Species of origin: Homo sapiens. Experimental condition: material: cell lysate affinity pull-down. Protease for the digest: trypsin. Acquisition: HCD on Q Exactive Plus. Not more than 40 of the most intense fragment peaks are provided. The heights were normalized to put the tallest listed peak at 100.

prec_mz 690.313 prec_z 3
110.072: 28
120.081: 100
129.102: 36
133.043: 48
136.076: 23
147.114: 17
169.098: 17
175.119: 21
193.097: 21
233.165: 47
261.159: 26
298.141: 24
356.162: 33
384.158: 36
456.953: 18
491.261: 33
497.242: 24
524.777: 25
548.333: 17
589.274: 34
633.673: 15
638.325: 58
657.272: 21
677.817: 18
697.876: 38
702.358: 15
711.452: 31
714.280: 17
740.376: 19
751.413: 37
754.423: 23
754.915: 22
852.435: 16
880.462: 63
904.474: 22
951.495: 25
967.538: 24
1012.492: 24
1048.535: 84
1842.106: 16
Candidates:
  (+57.02)-YYLC(+57.02)GFC(+57.02)PAELFTNTR	70%
Precursor neutral mass: 2067.917 Da
Ion assignments:
120.081: Imm-F
133.043: Imm-C(cam)
136.076: Imm-Y
169.098: internal-PA
175.119: y1
193.097: a1
233.165: internal-LF-CO
261.159: internal-LF
298.141: internal-PAE
356.162: a2
384.158: b2
491.261: y4
497.242: b3
524.777: y9^2
638.325: y5
657.272: b4
751.413: y6
880.462: y7
951.495: y8
1048.535: y9